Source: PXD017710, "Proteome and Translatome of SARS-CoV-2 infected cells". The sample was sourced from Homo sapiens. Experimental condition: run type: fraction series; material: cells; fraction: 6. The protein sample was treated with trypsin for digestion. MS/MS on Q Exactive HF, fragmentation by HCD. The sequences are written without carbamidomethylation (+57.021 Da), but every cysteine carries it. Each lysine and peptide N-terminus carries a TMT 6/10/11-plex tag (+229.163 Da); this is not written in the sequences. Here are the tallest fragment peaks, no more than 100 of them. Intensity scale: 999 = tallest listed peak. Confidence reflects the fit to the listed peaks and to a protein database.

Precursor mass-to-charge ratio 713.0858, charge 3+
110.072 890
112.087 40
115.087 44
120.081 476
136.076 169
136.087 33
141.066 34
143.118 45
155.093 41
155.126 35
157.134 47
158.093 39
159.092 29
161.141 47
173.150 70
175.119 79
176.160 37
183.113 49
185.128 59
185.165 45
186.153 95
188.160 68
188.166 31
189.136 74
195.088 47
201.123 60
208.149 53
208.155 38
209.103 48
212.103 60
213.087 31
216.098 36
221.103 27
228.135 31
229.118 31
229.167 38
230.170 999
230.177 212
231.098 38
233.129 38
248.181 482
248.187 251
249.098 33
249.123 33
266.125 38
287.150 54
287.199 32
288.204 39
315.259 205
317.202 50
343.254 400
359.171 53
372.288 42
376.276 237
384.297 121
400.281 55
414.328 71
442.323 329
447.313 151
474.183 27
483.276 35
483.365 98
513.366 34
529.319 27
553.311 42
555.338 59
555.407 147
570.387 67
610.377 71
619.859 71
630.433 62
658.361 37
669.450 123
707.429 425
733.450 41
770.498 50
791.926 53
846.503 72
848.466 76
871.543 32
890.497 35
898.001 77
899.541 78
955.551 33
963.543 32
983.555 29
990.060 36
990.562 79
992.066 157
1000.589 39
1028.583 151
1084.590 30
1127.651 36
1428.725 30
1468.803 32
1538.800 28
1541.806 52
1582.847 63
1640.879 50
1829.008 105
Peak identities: y1 +K (376.28) | y2 +A (447.31) | y3 +Y (610.38) | y4 +P (707.43) | y7^2+ +VFR (555.34) | y8^2+ +E (619.86) | y10 +TE (1468.80) | y11 +N (1582.85) | y11^2+ (791.93) | y12^2+ +I (848.47) | y13^2+ +V (898.00) | b1 +L (343.25) | b2 +V (442.32) | b3 +I (555.41) | b4 +N (669.45) | b5 +T (770.50) | b6 +E (899.54) | b7 +E (1028.58) | b8 +V (1127.65) | y5-NH3 (846.50) | a1 (315.26) | a2 (414.33) | a6 (871.54) | a7 (1000.59) | internal NTEE (474.18) | Imm-R-NH3 (112.09) | Imm-F (120.08) | Imm-Y (136.08) | whole tag (230.17)
Leading candidate: LVINTEEVFRPYAK, confident
Modifications: only the fixed ones; Formula: C94[13C]8H163N21[15N]2O26; Theoretical neutral mass: 2136.2349 Da; Precursor mass error: +0.3 ppm; Bond coverage: 12 of 13; Source protein: DNA-dependent protein kinase catalytic subunit (PRKDC, P78527); Protein's organism: Homo sapiens; Neutral mass: 2136.236 Da